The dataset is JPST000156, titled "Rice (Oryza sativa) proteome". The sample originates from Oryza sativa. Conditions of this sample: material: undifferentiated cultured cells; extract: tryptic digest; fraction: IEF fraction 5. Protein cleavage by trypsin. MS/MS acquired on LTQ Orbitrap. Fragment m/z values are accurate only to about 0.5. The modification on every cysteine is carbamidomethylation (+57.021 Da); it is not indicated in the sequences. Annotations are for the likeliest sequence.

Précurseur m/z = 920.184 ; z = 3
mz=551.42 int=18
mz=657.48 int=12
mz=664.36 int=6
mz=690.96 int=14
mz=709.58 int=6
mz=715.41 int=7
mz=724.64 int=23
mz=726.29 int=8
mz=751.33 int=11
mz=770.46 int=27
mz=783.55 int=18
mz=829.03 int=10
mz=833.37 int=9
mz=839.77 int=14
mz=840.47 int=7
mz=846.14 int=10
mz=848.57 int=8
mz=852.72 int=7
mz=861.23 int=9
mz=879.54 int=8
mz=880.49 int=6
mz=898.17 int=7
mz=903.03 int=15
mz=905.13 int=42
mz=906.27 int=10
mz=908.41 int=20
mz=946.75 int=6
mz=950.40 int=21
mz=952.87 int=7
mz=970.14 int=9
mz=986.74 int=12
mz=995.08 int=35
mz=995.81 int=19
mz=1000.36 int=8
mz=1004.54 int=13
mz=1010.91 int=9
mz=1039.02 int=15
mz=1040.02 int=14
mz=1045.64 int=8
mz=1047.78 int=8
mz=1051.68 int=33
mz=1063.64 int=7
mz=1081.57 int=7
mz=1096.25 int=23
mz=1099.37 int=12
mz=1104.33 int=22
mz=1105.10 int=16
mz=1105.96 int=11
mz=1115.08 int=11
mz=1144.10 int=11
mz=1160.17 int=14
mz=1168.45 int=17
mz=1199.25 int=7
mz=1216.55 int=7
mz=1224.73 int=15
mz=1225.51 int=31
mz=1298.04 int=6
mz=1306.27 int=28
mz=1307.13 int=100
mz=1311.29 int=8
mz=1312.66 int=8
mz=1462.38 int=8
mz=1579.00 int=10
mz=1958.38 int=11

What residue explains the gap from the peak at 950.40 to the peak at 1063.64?
A residue mass of 113.08, that of leucine or isoleucine (L/I), matches the observed gap of 113.24.

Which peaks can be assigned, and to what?
551.42 → y4
657.48 → b6
664.36 → y5
715.41 → y13-H2O^2
724.64 → y13^2
751.33 → y6
770.46 → b7
848.57 → b17^2
879.54 → y7
903.03 → y17^2
905.13 → b18^2
946.75 → y18^2
950.40 → y8
995.08 → y19^2
995.81 → b20-H2O^2
1004.54 → b20^2
1039.02 → b21-H2O^2
1045.64 → y9-H2O
1051.68 → y20^2
1063.64 → y9
1168.45 → b23^2
1225.51 → b24^2
1307.13 → b25^2

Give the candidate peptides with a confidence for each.
KSNTILLPSDAGNPSSLIAQSLQIYK
Estimated confidence: very strong, 99%

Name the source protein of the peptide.
Band 7 protein (P0498E12.110, Q0J7W5), residues 289 to 314.

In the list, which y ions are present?
y4, y5, y6, y7, y8, y9, y13, y17, y18, y19 and y20.

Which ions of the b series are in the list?
b6, b7, b17, b18, b20, b23, b24 and b25.

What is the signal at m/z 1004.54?
m/z 1004.54: b20^2, the first 20 residues (KSNTILLPSDAGNPSSLIAQ), charge 2+.